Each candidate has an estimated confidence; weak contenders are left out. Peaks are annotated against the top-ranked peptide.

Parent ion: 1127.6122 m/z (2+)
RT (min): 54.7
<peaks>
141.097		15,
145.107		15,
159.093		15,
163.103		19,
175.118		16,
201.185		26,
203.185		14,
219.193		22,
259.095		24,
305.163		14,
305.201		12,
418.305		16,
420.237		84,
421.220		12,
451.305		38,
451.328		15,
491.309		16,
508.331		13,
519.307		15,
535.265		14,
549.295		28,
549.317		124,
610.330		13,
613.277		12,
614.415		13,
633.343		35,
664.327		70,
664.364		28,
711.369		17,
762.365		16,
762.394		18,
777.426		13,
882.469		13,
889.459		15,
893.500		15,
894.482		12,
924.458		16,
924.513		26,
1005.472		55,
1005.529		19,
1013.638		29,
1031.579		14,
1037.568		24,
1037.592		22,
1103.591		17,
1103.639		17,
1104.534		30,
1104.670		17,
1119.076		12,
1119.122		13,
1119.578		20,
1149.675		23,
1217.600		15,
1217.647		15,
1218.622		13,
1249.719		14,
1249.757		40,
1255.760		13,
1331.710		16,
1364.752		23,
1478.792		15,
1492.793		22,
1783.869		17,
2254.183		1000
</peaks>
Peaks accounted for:
175.118	y1 +R
549.317	y4 +NIF
664.327	y5 +D
777.426	y6 +I
1037.568	y8 +LF
1249.719	y10 +VL
1364.752	y11 +D
1492.793	y12 +Q
420.237	b1 +(itraq8)-D
519.307	b2 +V
633.343	b3 +N
762.394	b4 +E
1005.472	b6 +QD
1104.534	b7 +V
1217.647	b8 +L
305.163	y2-17
491.309	a2
1119.076	prec-17^2
2254.183	prec
1119.578	prec-17^2 13C
Possible identities:
1) (itraq8)-DVNEQDVLLFIDNIFR [99%]
Modifications: an iTRAQ 8-plex tag on the N-terminus
Monoisotopic mass: 2253.1948 Da
Share of listed intensity explained: 67%
Bond coverage: 12 of 15
Order taken from the database: L9-F10, N13-F15

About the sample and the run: Organism(s): Arachis hypogaea. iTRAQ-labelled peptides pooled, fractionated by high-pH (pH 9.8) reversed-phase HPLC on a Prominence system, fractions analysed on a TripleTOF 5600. Recorded for this sample: run type: fraction series; material: shell; extract: high-pH reversed-phase peptide fraction; itraq channels: mixed treatment conditions. Cleavage enzyme: trypsin. The experiment used TripleTOF 5600 as its mass spectrometer.